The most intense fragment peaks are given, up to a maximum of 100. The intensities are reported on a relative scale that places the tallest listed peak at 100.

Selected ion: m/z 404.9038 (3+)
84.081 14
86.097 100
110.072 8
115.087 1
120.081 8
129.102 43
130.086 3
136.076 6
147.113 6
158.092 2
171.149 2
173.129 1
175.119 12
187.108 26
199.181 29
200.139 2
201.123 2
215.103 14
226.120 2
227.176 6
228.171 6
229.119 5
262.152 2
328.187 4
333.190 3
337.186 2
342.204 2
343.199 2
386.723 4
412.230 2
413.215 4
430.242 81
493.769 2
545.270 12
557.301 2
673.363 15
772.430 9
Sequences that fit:
1. LLDVVKDPASR 0.99
Mods: none; Formula: C53H93N15O17; Precursor mass error: +1.8 ppm; Intensity explained: 81%; Cleavages seen: 9 of 10; Protein match: non-specific serine/threonine protein kinase (BN1205_049920, B9QP11); Order taken from the database: none
Ions assigned:
immonium L/I 86.097
y4 430.242
a2 199.181
int DV-28 187.108
y6 673.363
int DV 215.103
immonium K-17 84.081
y5 545.270
y1 175.119
y7 772.430
int VK 228.171
b2 227.176
int LD 229.119
y7^2 386.723
int LDV 328.187
y4-17 413.215
y3 333.190
y2 262.152
y9^2 493.769
int VKD 343.199
y6^2 337.186
y1-17 158.092
int LD-28 201.123
y4-18 412.230
b3 342.204

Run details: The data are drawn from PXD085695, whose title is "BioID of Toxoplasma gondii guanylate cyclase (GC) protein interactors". The origin of the sample is Toxoplasma gondii RH. The sample: strain: RH; material: tachyzoites (purified from human foreskin fibroblasts); treatment: biotin 160 µM; time: 18 h; medium: D10 medium on human foreskin fibroblasts; extract: streptavidin pull-down of biotinylated proteins, on-bead trypsin digest. Digestion of the proteins employed trypsin. Run on Q Exactive.